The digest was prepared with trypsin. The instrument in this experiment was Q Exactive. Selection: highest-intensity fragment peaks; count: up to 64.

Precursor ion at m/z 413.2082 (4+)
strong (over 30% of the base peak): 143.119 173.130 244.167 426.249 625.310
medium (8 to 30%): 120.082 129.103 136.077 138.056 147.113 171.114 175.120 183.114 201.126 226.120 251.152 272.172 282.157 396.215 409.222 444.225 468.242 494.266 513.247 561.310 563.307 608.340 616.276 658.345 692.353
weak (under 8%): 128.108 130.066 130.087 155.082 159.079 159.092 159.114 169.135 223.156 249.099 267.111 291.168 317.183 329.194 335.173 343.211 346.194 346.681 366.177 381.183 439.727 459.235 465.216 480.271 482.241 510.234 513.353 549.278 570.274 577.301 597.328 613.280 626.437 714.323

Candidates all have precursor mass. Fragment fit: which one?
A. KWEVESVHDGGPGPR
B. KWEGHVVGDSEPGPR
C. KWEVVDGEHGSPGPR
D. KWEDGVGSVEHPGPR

The answer is D.

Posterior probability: 99%
Labelled peaks: 159.09: immonium W, 175.12: y1, 272.17: y2, 282.16: y5 2+, 329.19: y3, 346.68: y6 2+, 366.18: int. VEH, 381.18: y14 4+, 396.22: y7 2+, 409.22: y4-NH3, 426.25: y4, 439.73: y8 2+, 444.23: b3, 459.24: y9-H2O 2+, 468.24: y9 2+, 563.31: y5, 616.28: b5, 692.35: y6